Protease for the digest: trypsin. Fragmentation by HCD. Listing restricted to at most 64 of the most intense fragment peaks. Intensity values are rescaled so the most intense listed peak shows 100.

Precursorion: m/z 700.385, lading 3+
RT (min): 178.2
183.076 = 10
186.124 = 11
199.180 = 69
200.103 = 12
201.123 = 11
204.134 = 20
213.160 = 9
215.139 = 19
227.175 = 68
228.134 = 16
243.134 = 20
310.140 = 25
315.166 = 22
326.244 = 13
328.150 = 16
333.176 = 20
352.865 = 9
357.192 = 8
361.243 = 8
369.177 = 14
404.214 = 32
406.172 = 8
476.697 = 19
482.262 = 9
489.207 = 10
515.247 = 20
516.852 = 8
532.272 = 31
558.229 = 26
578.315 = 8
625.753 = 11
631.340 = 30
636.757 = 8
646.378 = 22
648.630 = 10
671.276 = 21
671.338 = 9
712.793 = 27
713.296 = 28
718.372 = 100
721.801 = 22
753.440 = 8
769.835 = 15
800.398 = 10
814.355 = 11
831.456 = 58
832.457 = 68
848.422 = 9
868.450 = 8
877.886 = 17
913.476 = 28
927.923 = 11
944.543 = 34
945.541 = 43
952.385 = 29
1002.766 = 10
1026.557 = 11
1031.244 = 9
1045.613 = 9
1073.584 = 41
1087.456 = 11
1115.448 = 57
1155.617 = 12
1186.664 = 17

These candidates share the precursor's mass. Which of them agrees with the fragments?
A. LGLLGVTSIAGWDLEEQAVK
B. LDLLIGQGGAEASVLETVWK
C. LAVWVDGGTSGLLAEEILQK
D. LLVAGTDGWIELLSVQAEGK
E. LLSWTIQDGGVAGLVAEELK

Answer: D

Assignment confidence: secure
Explained peaks:
mz,ion
186.124,y2-H2O
199.180,a2
200.103,int QA
201.123,int LS
204.134,y2
213.160,int LV
215.139,int IE-CO
227.175,b2
228.134,int VQ
243.134,int IE
315.166,y3-H2O
326.244,b3
333.176,y3
357.192,int GWI
404.214,y4
515.247,y5-NH3
532.272,y5
631.340,y6
718.372,y7
831.456,y8
913.476,b9
944.543,y9
1026.557,b10
1073.584,y10
1186.664,y11